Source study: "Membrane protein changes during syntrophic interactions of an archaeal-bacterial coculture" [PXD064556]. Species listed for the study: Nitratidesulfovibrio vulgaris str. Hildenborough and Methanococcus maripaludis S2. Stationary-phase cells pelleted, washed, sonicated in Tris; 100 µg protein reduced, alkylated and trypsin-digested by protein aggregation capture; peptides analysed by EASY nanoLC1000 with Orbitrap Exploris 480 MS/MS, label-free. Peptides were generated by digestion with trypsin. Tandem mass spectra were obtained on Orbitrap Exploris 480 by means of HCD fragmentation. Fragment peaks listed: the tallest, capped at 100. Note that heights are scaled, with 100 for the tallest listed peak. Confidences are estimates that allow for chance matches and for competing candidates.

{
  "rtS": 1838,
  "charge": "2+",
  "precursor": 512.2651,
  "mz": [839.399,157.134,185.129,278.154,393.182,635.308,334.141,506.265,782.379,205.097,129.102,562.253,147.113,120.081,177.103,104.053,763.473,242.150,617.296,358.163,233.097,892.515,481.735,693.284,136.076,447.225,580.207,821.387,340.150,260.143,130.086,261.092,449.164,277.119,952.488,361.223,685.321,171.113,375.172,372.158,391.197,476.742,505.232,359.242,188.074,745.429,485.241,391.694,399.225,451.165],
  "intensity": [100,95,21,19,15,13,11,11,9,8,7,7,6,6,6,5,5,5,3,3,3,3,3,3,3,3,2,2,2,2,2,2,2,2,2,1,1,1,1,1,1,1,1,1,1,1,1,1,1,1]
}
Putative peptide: AIGFEIDMK
Reliability: very high
Close rivals: none close
Mods: none
Mass error: +4.9 ppm
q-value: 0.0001
Organism: Methanococcus maripaludis
Order not shown by the fragments: none
Annotation: {"839.399": "y7+", "157.134": "a2+", "185.129": "b2+", "278.154": "y2+", "393.182": "y3+", "635.308": "y5+", "334.141": "int(GFE)", "506.265": "y4+", "782.379": "y6+", "205.097": "int(GF)", "129.102": "y1-H2O+", "147.113": "y1+", "120.081": "imm F", "177.103": "int(GF-CO)", "104.053": "imm M", "242.150": "b3+", "617.296": "y5-H2O+", "358.163": "int(EID)", "447.225": "int(IGFE)", "821.387": "y7-H2O+", "340.150": "int(EID-H2O)", "260.143": "y2-H2O+", "130.086": "y1-NH3+", "277.119": "int(FE)", "952.488": "y8+", "171.113": "int(IG)", "375.172": "y3-H2O+", "476.742": "y8++", "505.232": "int(FEID)", "391.694": "y6++"}